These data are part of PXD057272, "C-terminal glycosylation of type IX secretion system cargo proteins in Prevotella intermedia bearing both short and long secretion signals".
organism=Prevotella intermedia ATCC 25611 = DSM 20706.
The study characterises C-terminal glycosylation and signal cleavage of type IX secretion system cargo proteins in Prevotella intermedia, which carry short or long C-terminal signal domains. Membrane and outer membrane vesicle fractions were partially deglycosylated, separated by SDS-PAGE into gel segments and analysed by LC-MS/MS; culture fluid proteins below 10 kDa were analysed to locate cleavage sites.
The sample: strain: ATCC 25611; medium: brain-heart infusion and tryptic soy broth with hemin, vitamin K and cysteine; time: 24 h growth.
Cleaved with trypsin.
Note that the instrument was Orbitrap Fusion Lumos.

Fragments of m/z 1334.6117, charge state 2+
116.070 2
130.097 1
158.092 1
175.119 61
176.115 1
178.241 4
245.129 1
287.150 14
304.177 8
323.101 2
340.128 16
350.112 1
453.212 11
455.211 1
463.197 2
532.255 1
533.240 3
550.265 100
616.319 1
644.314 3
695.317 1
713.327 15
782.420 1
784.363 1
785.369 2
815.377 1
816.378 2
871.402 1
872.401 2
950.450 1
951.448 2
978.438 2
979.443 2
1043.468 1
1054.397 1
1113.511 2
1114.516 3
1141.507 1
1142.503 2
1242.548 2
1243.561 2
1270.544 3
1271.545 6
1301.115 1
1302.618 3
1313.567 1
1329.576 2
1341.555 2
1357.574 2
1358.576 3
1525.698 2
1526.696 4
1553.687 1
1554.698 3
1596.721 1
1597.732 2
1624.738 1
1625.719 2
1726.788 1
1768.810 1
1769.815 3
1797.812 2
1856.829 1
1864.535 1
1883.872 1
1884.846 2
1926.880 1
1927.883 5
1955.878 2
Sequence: unassigned
Neutral mass: 2667.209 Da